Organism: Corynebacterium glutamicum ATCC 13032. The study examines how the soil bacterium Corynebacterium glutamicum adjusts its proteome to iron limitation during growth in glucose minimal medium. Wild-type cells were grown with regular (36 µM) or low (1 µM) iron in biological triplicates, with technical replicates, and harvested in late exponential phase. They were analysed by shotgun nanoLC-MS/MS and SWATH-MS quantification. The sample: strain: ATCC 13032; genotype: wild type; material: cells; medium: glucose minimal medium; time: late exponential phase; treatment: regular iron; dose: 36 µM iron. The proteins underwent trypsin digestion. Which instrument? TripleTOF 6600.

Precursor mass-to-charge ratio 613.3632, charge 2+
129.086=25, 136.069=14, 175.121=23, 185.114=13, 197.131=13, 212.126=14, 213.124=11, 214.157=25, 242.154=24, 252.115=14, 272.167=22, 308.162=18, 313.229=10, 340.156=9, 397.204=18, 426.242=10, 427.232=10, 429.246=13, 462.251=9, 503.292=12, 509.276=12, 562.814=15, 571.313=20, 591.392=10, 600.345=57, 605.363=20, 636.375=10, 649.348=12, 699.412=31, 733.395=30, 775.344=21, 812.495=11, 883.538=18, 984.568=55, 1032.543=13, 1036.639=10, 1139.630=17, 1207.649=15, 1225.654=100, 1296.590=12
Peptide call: QITAIVPGSLAR (99%)
Molecular formula: C54H96N16O16
Cleavages seen: 7 of 11
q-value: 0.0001
From protein: 3-oxoacyl-(Acyl-carrier-protein) synthase (Cgl0836, Q8NS46)
Protein positions: 60-71
Species: Corynebacterium glutamicum
Order not fixed by the main ion series: Q1-I2, G8-A11
Peak assignments: 175.121 [y1], 214.157 [a2], 242.154 [b2], 397.204 [b4-NH3], 429.246 [y4-NH3], 503.292 [y5], 600.345 [y6], 699.412 [y7], 812.495 [y8], 883.538 [y9], 984.568 [y10]